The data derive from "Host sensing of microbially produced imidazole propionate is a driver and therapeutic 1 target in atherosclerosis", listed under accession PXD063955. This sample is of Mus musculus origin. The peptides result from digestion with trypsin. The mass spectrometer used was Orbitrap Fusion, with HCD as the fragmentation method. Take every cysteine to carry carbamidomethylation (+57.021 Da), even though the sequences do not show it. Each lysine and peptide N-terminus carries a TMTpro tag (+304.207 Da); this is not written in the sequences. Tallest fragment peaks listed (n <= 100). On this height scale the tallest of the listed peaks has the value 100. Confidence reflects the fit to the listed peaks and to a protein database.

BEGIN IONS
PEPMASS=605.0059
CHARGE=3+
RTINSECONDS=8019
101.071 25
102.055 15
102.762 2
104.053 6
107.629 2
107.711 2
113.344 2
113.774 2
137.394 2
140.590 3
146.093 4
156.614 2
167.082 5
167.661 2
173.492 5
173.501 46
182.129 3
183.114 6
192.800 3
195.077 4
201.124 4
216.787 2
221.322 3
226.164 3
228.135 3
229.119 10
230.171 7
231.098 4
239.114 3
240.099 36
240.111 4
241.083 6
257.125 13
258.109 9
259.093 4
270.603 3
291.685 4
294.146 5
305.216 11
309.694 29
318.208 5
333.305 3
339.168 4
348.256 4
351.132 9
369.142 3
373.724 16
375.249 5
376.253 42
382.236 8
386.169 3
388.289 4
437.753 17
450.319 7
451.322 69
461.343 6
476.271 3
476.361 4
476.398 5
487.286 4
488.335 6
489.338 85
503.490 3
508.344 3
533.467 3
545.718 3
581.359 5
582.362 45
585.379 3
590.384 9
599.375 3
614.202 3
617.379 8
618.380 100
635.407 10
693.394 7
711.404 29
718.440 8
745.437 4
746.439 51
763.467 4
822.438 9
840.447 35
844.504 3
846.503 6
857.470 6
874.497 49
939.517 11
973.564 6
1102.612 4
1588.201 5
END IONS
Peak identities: 451.32 (y1+ +K) | 226.16 (y1++) | 582.36 (y2+ +M) | 291.69 (y2++) | 711.40 (y3+ +E) | 840.45 (y4+ +E) | 939.52 (y5+ +V) | 376.25 (b1+ +A) | 489.34 (b2+ +L) | 618.38 (b3+ +E) | 746.44 (b4+ +Q) | 874.50 (b5+ +Q) | 973.56 (b6+ +V) | 1102.61 (b7+ +E) | 693.39 (y3-H2O+) | 822.44 (y4-H2O+) | 857.47 (b5-NH3+) | 348.26 (a1+) | 461.34 (a2+) | 590.38 (a3+) | 718.44 (a4+) | 846.50 (a5+) | 201.12 (internal-VE-CO) | 228.14 (internal-QV) | 229.12 (internal-VE) | 231.10 (internal-EE-CO) | 240.10 (internal-EQ-H2O) | 241.08 (internal-EE-H2O) | 257.13 (internal-QQ) | 258.11 (internal-EQ) | 259.09 (internal-EE) | 386.17 (internal-EQQ) | 101.07 (Imm-Q) | 102.06 (Imm-E) | 104.05 (Imm-M) | 305.22 (whole tag)
Best candidate: ALEQQVEEMK 0.99
Modified residues: only the fixed ones | Theoretical neutral mass: 1811.9948 Da | Explained intensity: 70% | Bond coverage: 9 of 9 | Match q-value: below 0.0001 | From protein: Myosin-9 (Myh9, Q8VDD5) | Location: 1529-1538 | Species: Mus musculus | Precursor neutral mass: 1811.996 Da